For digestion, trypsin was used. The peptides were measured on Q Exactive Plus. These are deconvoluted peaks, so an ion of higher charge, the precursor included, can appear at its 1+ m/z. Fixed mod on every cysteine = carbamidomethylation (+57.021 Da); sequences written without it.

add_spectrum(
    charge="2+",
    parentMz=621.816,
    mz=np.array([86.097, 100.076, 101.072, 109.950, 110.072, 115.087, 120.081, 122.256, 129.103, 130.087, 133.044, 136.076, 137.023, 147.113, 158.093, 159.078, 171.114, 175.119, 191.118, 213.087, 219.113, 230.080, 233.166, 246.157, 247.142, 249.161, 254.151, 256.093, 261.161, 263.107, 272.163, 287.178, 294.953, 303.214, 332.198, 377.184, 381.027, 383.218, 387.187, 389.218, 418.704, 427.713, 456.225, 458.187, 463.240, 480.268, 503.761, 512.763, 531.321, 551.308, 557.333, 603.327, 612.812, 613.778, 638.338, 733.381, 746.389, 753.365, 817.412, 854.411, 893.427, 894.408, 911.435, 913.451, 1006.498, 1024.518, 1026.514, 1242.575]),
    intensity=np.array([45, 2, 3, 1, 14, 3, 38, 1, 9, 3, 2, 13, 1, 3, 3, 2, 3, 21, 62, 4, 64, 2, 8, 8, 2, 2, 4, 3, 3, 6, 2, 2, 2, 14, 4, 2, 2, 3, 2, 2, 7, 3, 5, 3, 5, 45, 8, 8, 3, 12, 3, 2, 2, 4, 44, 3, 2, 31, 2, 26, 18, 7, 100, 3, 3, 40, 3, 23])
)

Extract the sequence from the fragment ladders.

With a charge of 2+, the precursor at m/z 621.816 amounts to 1241.617 Da as a neutral molecule.

y series | from C-terminus | start H2O + H+ (19.018):
y1 175.119: +156.101 = R
y2 246.157: +71.038 = A
y3 383.218: +137.061 = H
y4 480.268: +97.050 = P
y5 551.308: +71.040 = A
y6 638.338: +87.030 = S
y7 753.365: +115.027 = D
y8 854.411: +101.046 = T
y9 911.435: +57.024 = G
y10 1024.518: +113.083 = L/I
From the last y ion to the whole peptide (MH+): 218.11 = a gap (could be A + F, in either order)

b ladder, read from the N-terminal end, beginning with a proton (1.007):
b2 219.113: +218.106 = a gap (could be A + F, in either order)
b3 332.198: +113.085 = L/I
b4 389.218: +57.020 = G

Reading, N- to C-terminus: [218.106]LGTDSAPHAR (unresolved stretches are given as masses). Each L may be isoleucine.

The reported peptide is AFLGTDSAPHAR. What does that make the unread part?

218.106 Da is AF, whose residues add up to 218.106.
Whole peptide: calculated 1241.615 Da, measured 1241.617.

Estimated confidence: near certain
Identified fragments: 86.097 -> imm(L/I); 110.072 -> imm(H); 120.081 -> imm(F); 158.093 -> y1-NH3+; 159.078 -> internal GT; 171.114 -> internal LG; 175.119 -> y1+; 191.118 -> a2+; 219.113 -> b2+; 233.166 -> internal FL-CO; 246.157 -> y2+; 254.151 -> internal LGT-H2O; 261.161 -> internal FL; 272.163 -> internal LGT; 332.198 -> b3+; 377.184 -> y7++; 383.218 -> y3+; 387.187 -> internal LGTD; 389.218 -> b4+; 418.704 -> y8-H2O++; 427.713 -> y8++; 456.225 -> y9++; 463.240 -> y4-NH3+; 480.268 -> y4+; 503.761 -> y10-H2O++; 512.763 -> y10++; 551.308 -> y5+; 612.812 -> precursor-H2O++; 638.338 -> y6+; 753.365 -> y7+; 854.411 -> y8+; 893.427 -> y9-H2O+; 894.408 -> y9-NH3+; 911.435 -> y9+; 1006.498 -> y10-H2O+; 1024.518 -> y10+